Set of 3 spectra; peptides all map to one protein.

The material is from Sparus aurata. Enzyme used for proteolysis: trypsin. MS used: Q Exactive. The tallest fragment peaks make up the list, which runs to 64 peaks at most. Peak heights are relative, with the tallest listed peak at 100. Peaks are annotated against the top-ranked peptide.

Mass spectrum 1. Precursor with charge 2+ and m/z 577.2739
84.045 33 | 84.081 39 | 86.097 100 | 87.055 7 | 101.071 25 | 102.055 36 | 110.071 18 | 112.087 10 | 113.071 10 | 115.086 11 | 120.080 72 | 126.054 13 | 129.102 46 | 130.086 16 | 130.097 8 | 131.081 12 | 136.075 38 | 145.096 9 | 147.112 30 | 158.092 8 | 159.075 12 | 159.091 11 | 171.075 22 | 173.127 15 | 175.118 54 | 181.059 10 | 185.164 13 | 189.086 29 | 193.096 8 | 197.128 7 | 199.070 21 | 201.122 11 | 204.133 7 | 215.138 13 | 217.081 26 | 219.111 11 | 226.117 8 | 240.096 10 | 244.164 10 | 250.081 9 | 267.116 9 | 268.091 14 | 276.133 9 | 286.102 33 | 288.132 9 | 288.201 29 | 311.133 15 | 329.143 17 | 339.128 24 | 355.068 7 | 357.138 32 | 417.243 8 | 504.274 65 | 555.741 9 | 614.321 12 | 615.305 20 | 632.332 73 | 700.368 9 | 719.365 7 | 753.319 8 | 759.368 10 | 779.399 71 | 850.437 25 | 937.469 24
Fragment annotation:
mz,ion
175.118,y1
288.201,y2
417.243,y3
504.274,y4
632.332,y5
779.399,y6
850.437,y7
937.469,y8
217.081,b2
158.092,y1-NH3
614.321,y5-H2O
615.305,y5-NH3
199.070,b2-H2O
286.102,b3-H2O
357.138,b4-H2O
102.055,a1
189.086,a2
131.081,internal SA-CO
159.075,internal SA
219.111,internal AF
276.133,internal FQ
84.045,imm E-H2O
86.097,imm L/I
101.071,imm Q
112.087,imm R-NH3
120.080,imm F
Best hit: ESSAFQSELR
ID confidence: 0.90

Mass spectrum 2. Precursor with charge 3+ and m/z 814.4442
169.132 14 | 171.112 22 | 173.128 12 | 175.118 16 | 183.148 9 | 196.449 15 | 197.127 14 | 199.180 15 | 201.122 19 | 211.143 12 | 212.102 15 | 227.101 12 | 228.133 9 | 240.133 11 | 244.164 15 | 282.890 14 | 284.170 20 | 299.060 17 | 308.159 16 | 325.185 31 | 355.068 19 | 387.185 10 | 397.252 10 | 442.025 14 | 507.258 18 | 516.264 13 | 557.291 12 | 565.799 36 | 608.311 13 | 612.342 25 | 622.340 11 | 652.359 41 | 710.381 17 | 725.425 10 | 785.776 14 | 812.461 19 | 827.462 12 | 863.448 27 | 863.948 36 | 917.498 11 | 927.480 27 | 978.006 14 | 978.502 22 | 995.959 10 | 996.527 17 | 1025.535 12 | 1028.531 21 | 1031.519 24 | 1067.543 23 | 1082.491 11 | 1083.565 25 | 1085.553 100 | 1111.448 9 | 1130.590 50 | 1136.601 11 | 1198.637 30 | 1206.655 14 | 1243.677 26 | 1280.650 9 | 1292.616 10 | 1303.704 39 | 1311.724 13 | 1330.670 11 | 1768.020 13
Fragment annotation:
mz,ion
284.170,y2
397.252,y3
612.342,y5
725.425,y6
812.461,y7
927.480,y8
1028.531,y9
1085.553,y10
1198.637,y11
1311.724,y12
917.498,y17(2+)
171.112,b2
608.311,b6
1031.519,b10
516.264,b10(2+)
1130.590,b11
565.799,b11(2+)
1243.677,b12
622.340,b12(2+)
1067.543,y10-H2O
325.185,b4-H2O
507.258,b10-H2O(2+)
173.128,internal SI-CO
201.122,internal SI
228.133,internal QV
387.185,internal IGTD
Best hit: GLATQHPPTQVLIGTDSITNLHK
ID confidence: 0.99

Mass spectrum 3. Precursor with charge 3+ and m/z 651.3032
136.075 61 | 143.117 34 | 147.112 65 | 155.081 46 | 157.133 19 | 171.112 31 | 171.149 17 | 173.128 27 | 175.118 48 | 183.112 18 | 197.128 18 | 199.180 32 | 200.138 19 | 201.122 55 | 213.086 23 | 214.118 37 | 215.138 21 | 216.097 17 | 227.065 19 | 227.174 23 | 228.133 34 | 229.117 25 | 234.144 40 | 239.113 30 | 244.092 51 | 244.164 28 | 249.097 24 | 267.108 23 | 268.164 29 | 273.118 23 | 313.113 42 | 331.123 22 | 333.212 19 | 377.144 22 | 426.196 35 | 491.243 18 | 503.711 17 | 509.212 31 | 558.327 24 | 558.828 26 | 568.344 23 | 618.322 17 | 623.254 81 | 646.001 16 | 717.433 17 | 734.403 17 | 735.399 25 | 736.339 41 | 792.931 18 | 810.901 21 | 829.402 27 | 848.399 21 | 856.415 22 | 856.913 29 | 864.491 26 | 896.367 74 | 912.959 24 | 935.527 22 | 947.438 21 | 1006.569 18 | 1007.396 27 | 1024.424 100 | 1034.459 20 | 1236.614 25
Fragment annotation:
mz,ion
175.118,y1
509.212,y4
623.254,y5
736.339,y6
896.367,y7
1024.424,y8
244.092,b2
331.123,b3
829.402,b8
1007.396,y8-NH3
503.711,y8-H2O(2+)
227.065,b2-NH3
313.113,b3-H2O
426.196,b4-H2O
216.097,a2
273.118,internal SNA
Best hit: DQSLLSNAVQC(+57.02)LNSC(+57.02)SR
ID confidence: 0.99

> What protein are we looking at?
Ubiquitin protein ligase E3 component n-recognin 4 (UBR4, A0A671TLH6).